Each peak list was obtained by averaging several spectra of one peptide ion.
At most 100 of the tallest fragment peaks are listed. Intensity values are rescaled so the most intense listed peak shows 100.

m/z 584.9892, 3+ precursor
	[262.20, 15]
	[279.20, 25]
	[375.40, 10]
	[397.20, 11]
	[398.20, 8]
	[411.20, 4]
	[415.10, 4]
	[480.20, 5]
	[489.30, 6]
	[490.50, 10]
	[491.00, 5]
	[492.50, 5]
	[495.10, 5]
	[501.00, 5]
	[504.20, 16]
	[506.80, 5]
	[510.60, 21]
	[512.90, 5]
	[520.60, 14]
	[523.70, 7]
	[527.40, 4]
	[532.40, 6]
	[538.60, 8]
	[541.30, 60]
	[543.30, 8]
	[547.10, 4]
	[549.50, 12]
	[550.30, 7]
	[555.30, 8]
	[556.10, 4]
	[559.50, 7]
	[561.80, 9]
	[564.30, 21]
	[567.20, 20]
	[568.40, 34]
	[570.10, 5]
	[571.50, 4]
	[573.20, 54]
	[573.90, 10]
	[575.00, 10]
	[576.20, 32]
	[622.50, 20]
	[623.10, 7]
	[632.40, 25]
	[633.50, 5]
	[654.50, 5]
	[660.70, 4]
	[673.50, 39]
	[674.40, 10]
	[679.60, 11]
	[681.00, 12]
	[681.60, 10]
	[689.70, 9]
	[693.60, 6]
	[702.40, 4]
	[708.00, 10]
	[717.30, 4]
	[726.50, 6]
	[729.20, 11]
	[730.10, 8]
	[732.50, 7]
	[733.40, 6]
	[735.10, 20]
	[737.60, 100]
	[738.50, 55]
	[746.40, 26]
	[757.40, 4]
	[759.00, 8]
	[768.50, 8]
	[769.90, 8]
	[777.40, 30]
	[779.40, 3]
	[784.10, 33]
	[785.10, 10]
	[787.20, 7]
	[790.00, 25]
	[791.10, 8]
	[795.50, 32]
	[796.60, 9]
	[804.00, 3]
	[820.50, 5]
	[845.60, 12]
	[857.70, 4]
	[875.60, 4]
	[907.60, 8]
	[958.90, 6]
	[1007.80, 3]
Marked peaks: 262.20 [y2], 375.40 [y3], 632.40 [y5], 795.50 [y6], 490.50 [y8++], 622.50 [y10++], 777.40 [y13++], 820.50 [y14++], 397.20 [b4], 673.50 [b6], 845.60 [b8], 746.40 [b13++], 790.00 [b14++], 681.00 [b12-H2O++], 737.60 [b13-H2O++], 633.50 [y5 isotope], 674.40 [b6 isotope], 796.60 [y6 isotope]
Suggested sequence: LSPVIYTALYQEISR - 99%
Modified residues: none
Calculated monoisotopic mass: 1751.9458 Da
Explained intensity: 34%
Bond coverage: 12 of 14
Source protein: Protein dop1 (dop1, Q9C0Z4)
Residues whose order the peaks leave open: P3-V4, Q11-E12

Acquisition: Taxonomy: Schizosaccharomyces pombe. Fragmentation technique: CID. Fragment m/z values are accurate only to about 0.5.